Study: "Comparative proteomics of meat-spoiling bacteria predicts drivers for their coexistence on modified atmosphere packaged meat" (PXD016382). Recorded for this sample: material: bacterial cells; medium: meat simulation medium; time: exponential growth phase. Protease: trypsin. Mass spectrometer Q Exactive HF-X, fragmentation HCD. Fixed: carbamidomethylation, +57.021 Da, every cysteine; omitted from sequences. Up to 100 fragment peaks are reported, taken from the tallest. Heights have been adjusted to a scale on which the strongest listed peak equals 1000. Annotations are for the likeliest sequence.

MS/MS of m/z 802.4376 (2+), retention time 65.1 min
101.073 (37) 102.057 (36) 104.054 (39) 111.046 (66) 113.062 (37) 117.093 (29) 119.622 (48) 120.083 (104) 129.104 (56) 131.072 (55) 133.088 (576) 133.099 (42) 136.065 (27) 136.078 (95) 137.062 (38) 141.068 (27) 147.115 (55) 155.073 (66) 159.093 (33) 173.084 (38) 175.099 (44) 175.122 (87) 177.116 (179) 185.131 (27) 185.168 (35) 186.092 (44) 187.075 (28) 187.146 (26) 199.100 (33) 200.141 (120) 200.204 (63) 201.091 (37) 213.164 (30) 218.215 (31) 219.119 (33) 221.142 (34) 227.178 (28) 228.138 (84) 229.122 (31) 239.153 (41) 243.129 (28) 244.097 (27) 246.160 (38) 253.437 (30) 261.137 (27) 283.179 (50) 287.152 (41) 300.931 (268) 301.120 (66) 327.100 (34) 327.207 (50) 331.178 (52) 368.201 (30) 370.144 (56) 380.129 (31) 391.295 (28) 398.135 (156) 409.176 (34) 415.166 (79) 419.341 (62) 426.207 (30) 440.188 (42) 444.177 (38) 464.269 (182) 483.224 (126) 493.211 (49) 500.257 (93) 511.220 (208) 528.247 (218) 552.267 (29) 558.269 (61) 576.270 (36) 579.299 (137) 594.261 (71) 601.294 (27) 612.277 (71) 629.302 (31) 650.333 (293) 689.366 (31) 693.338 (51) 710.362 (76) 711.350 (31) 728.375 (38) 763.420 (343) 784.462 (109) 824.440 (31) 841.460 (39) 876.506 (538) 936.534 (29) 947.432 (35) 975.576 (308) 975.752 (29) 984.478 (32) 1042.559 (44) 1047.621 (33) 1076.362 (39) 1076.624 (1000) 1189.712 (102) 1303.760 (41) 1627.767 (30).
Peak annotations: y1+ +R = 175.122 | y2+ +A = 246.160 | y4+ +FA = 464.269 | y5+ +D = 579.299 | y6+ +A = 650.333 | y7+ +L = 763.420 | y8+ +L = 876.506 | y9+ +V = 975.576 | y10+ +T = 1076.624 | y11+ +I = 1189.712 | y12+ +N = 1303.760 | b3+ +GGA = 186.092 | b4+ +D = 301.120 | b5+ +N = 415.166 | b6+ +I = 528.247 | b7+ +T = 629.302 | b8+ +V = 728.375 | b9+ +L = 841.460 | b5-NH3+ = 398.135 | b6-NH3+ = 511.220 | b7-NH3+ = 612.277 | b8-H2O+ = 710.362 | b8-NH3+ = 711.350 | b10-H2O+ = 936.534 | a6+ = 500.257 | int LA = 185.131 | int VL-CO = 185.168 | int AD = 187.075 | int NI-CO = 200.141 | int VL = 213.164 | int LL = 227.178 | int NI = 228.138 | int GAD = 244.097 | immonium F = 120.083
Putative IDs:
  GGADNITVLLADFAAR | firm, 99%
PTMs: none | Monoisotopic mass: 1602.8366 Da | Mass error: +15.0 ppm | Backbone bonds with an ion: 12 of 15 | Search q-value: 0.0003 | Protein: protein-serine/threonine phosphatase (RAK27_17170, A0AAW9JXT2) | Precursor neutral mass: 1602.861 Da